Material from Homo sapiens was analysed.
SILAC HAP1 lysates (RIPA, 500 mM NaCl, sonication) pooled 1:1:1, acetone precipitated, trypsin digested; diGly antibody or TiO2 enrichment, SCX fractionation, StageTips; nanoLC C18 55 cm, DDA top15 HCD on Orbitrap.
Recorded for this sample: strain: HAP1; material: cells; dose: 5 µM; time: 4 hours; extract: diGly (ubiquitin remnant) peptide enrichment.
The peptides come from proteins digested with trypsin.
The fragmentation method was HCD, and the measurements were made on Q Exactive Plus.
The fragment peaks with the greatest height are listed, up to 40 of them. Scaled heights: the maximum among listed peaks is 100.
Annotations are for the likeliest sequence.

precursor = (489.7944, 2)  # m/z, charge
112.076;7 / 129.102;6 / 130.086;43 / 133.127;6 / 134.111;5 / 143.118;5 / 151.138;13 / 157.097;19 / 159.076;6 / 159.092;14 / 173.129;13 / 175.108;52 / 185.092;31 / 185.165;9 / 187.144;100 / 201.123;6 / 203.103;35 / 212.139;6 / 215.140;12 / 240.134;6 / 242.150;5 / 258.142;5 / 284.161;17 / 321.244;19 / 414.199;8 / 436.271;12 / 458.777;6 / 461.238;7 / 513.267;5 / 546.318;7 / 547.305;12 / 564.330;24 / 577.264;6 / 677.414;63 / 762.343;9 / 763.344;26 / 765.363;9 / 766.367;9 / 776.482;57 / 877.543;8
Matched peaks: y1-H2O (133.127), y1-NH3 (134.111), y1 (151.138), internal-TV-CO (173.129), a2 (175.108), b2-H2O (185.092), internal-TV (201.123), b2 (203.103), internal-IQ (242.150), b3-H2O (284.161), y3 (321.244), internal-IQDG (414.199), y4 (436.271), y5-H2O (546.318), y5-NH3 (547.305), y5 (564.330), y6 (677.414), y7 (776.482)
Match: TTVIQDGIK(+4), 0.99
Intensity explained: 54%; Bond coverage: 6 of 8; From protein: General transcription factor 3C polypeptide 1 (GTF3C1, Q12789); Residues: 677-685; Protein's organism: Homo sapiens; Residues whose order the peaks leave open: G7-I8